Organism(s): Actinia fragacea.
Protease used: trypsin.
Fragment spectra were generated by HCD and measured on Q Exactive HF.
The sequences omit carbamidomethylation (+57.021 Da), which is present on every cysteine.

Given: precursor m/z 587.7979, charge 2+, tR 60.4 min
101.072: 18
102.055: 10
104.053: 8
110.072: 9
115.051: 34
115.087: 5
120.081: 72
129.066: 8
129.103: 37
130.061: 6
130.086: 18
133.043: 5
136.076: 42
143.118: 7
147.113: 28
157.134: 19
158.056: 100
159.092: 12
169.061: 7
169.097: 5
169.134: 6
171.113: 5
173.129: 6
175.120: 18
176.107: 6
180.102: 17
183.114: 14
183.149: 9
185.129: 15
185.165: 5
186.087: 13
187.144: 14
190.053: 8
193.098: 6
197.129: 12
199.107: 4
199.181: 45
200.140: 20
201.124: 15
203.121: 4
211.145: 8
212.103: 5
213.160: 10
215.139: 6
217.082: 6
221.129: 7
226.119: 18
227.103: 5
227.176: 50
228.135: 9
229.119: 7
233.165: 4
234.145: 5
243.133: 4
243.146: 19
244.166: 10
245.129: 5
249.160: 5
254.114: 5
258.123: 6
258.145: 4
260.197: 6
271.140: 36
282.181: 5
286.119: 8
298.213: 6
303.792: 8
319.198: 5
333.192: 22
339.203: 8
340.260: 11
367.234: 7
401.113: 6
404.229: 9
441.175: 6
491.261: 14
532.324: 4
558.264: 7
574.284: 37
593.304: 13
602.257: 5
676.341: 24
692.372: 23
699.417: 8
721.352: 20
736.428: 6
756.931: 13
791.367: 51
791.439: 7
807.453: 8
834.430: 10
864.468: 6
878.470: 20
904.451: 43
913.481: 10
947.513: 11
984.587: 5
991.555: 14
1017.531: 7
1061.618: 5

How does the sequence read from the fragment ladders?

Neutral mass 1173.581 Da (precursor m/z 587.7979, 2+).

Beginning at water plus a proton (19.018), read the y ions from the C-terminus:
y1 147.113: +128.095 = K
y2 333.192: +186.079 = W
y3 404.229: +71.037 = A
y4 491.261: +87.032 = S
y6 676.341: +185.080 = a gap consistent with A + N, or G + Q
y7 791.367: +115.026 = D
y8 904.451: +113.084 = L/I
y9 1017.531: +113.080 = L/I
Difference between MH+ and the last y ion: 157.06 = N with the terminal +43.01

b fragments, read from the N-terminus, starting with one proton (1.007):
b1 158.056: +157.049 = N with the terminal +43.01
b2 271.140: +113.084 = L/I

That gives (carb)-NLLD{185.080}SAWK; these steps do not settle the rest. Leu and Ile weigh the same, so both are written L.

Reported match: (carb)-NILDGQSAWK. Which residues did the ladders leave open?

The gap of 185.080 is GQ, calculated 185.080.
The whole peptide comes to 1173.578 Da, against 1173.581 measured.

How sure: 85%
Peak labels: 101.07 (Imm-Q) | 129.10 (y1-H2O+) | 130.06 (a1+) | 130.09 (y1-NH3+) | 147.11 (y1+) | 158.06 (b1+) | 159.09 (Imm-W) | 243.15 (a2+) | 254.11 (b2-NH3+) | 271.14 (b2+) | 333.19 (y2+) | 404.23 (y3+) | 491.26 (y4+) | 676.34 (y6+) | 791.37 (y7+) | 904.45 (y8+) | 1017.53 (y9+)